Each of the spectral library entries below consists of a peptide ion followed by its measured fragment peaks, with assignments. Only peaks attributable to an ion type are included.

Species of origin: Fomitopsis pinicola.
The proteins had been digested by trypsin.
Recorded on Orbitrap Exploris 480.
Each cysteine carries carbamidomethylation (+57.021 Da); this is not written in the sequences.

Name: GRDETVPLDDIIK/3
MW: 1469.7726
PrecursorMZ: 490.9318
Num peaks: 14
129.102 733 y(1)-H2O
130.086 473 y(1)-NH3
147.113 469 y(1)
407.241 583 y(7)++
441.198 616 int(PLDD)
458.201 229 b(4)
541.236 721 b(5)-H2O
554.281 524 int(PLDDI)
559.246 895 b(5)
603.337 295 y(5)
630.323 564 a(6)
658.313 474 b(6)
716.416 266 y(6)
813.473 999 y(7)
Chance of being right: 99%

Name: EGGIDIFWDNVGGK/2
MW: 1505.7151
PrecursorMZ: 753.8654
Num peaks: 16
120.081 208 immonium F
129.102 181 y(1)-H2O
147.113 259 y(1)
204.133 194 y(2)
228.135 259 int(GGI)
244.095 214 b(3)
261.157 397 y(3)
339.165 276 b(4)-H2O
360.224 206 y(4)
454.195 462 b(5)-H2O
472.207 237 b(5)
474.268 347 y(5)
589.292 452 y(6)
775.374 539 y(7)
922.434 999 y(8)
1150.553 459 y(10)
Chance of being right: 99%